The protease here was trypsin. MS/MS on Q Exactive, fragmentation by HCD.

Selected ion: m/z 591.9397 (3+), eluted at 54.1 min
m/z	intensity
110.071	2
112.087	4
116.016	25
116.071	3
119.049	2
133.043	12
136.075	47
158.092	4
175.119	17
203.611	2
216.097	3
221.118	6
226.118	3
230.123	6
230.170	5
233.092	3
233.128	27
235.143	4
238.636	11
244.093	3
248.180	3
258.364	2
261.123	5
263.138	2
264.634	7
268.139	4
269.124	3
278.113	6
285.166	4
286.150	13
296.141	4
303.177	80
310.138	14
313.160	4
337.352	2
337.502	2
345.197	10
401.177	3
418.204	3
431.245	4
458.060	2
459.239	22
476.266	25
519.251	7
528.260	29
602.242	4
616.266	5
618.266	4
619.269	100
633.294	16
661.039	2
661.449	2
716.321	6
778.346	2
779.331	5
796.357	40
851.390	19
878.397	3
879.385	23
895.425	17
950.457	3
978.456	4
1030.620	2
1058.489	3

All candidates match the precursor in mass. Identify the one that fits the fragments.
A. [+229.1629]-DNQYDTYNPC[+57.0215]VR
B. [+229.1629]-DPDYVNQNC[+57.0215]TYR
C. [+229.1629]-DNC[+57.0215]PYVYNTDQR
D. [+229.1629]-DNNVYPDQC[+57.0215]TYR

C, namely [+229.1629]-DNC[+57.0215]PYVYNTDQR.

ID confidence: very strong
Ion assignments: 112.087 is imm. R-17, 133.043 is imm. C(cam), 136.075 is imm. Y, 158.092 is y(1)-17, 175.119 is y(1), 216.097 is int. NT, 230.170 is tag ion, 233.128 is int. PY-28, 235.143 is int. YV-28, 244.093 is int. DQ, 261.123 is int. PY, 263.138 is int. YV, 278.113 is int. YN, 285.166 is y(2)-18, 286.150 is y(2)-17, 303.177 is y(2), 345.197 is b(1), 401.177 is y(3)-17, 418.204 is y(3), 431.245 is a(2), 459.239 is b(2), 519.251 is y(4), 602.242 is b(3)-17, 616.266 is y(5)-17, 619.269 is b(3), 633.294 is y(5), 716.321 is b(4), 778.346 is y(6)-18, 779.331 is y(6)-17, 796.357 is y(6), 851.390 is a(5), 878.397 is y(7)-17, 879.385 is b(5), 895.425 is y(7), 950.457 is a(6), 978.456 is b(6), 1058.489 is y(8)